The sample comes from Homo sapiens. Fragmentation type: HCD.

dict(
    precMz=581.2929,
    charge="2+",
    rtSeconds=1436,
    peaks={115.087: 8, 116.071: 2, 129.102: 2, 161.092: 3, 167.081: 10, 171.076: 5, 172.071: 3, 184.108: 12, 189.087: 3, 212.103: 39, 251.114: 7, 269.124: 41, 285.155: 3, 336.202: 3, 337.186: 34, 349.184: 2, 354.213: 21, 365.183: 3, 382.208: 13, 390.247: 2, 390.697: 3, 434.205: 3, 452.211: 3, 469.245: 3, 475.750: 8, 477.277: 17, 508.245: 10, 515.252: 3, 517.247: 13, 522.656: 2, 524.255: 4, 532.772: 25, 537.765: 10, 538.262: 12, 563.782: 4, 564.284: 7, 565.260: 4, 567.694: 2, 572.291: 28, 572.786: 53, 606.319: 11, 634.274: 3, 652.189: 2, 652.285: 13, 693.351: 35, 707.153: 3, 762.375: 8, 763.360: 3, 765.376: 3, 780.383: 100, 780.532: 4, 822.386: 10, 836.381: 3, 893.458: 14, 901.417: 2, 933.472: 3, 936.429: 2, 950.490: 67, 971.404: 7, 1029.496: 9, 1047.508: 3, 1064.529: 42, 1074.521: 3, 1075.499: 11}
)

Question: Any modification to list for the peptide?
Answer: No reportable modification.

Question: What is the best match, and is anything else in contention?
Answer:
#1 PNGLSSESSRK (confidence 0.90)

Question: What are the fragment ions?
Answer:
y3: 390.247
y4: 477.277
y5: 606.319
y6: 693.351
y7: 780.383
y7^2: 390.697
y8: 893.458
y9: 950.490
y9^2: 475.750
y10: 1064.529
y10^2: 532.772
b2: 212.103
b3: 269.124
b4: 382.208
b5: 469.245
b10^2: 508.245
y1-H2O: 129.102
y7-H2O: 762.375
y7-NH3: 763.360
y9-NH3: 933.472
y10-NH3: 1047.508
y10-NH3^2: 524.255
b3-H2O: 251.114
b4-NH3: 365.183
b5-NH3: 452.211
b6-H2O: 538.262
a2: 184.108
a4: 354.213
prec-H2O^2: 572.291
prec-NH3^2: 572.786
int. NG: 172.071
int. NGL: 285.155

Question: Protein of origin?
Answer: BTB/POZ domain-containing protein KCTD17 (KCTD17, Q8N5Z5), residues 192 to 202.

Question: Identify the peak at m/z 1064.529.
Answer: Identity of m/z 1064.529: y10 - the last 10 residues (NGLSSESSRK), charge 1+.